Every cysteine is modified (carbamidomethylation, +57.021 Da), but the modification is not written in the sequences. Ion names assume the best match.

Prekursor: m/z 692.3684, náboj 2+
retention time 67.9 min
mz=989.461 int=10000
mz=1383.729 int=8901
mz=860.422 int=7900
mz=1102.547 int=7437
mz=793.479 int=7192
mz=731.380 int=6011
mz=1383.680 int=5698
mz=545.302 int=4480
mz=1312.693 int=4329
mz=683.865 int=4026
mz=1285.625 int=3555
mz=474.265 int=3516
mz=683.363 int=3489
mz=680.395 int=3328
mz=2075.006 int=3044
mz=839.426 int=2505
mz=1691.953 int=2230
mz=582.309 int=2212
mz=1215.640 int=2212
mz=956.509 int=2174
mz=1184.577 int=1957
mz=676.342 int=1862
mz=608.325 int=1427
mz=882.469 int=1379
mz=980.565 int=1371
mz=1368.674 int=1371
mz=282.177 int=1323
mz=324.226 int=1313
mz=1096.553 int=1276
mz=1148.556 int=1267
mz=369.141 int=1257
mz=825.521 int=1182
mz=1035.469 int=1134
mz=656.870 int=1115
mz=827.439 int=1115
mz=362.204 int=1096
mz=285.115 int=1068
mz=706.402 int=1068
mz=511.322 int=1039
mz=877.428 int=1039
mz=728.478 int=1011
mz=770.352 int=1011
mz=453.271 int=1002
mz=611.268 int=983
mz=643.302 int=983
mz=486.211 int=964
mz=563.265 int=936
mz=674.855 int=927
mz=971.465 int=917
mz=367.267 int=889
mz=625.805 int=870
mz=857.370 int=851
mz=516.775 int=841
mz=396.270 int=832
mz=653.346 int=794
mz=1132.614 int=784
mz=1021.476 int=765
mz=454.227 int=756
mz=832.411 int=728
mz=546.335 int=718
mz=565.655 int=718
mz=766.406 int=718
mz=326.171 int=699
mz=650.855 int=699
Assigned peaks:
ion	m/z
y4	474.265
y5 +A	545.302
y6 +W	731.380
y7 +E	860.422
y8 +E	989.461
y9 +L	1102.547
y10 +L	1215.640
y10²⁺	608.325
y11 +P	1312.693
b3 +APL	282.177
b6 +LEE	653.346
b7 +W	839.426
y8-H2O	971.465
precursor-H2O²⁺	683.363
precursor	1383.729
PLL internal	324.226
PLLE internal	453.271
WANN internal	486.211
PLLEE internal	582.309
precursor-H2O²⁺ iso1	683.865
Top candidate: APLLEEWANNVK (prob. 99%)
Modifications: none
Calculated monoisotopic mass: 1382.7194 Da
Precursor error: +2.0 ppm
Bond coverage: 8 of 11
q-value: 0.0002

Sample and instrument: Protease: trypsin. These spectra were measured on timsTOF Pro.